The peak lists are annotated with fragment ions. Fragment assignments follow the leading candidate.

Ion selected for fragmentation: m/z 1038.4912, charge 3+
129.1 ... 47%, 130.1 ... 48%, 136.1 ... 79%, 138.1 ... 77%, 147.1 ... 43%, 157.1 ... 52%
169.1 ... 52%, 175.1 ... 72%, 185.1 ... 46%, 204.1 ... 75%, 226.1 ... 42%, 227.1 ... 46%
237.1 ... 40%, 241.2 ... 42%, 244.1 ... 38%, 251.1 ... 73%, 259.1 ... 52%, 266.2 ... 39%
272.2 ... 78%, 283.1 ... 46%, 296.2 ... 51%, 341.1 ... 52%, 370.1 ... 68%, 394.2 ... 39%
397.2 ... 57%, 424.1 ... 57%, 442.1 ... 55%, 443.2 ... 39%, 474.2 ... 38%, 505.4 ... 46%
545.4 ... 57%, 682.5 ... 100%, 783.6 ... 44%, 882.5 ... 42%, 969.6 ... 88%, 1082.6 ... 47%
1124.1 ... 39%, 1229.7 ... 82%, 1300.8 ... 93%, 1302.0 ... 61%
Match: unidentified

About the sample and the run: The biological source of the sample is Mus musculus. MS/MS acquired on Orbitrap Fusion Lumos. Low-resolution MS/MS; allow 0.5 m/z on fragment masses.